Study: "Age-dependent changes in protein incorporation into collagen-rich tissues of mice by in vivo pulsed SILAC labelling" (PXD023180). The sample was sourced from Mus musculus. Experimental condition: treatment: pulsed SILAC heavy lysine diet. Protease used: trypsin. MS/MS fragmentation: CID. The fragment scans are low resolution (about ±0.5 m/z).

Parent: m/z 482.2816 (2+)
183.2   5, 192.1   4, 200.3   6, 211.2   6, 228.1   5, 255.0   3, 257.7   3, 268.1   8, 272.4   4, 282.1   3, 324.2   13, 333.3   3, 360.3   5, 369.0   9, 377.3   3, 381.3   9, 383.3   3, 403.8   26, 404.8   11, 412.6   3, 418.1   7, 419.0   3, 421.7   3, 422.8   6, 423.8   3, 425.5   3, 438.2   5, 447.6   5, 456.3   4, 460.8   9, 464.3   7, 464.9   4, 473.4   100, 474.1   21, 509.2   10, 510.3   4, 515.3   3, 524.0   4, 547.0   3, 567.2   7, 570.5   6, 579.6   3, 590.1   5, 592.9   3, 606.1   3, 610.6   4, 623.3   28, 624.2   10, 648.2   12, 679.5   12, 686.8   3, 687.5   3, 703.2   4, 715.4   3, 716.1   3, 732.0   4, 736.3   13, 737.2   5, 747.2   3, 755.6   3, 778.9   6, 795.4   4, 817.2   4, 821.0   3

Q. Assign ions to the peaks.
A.
268.1: y2 +DK(+6.02)
381.3: y3 +I
509.2: y4 +Q
623.3: y5 +N
736.3: y6 +L
369.0: y6^2+
228.1: b2 +QV
211.2: b2-17
324.2: b3-17
438.2: b4-17
473.4: parent-18^2+
510.3: y4 iso1
624.2: y5 iso1
737.2: y6 iso1

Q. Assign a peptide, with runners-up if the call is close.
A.
  QVLNQIDK(+6.02), 99%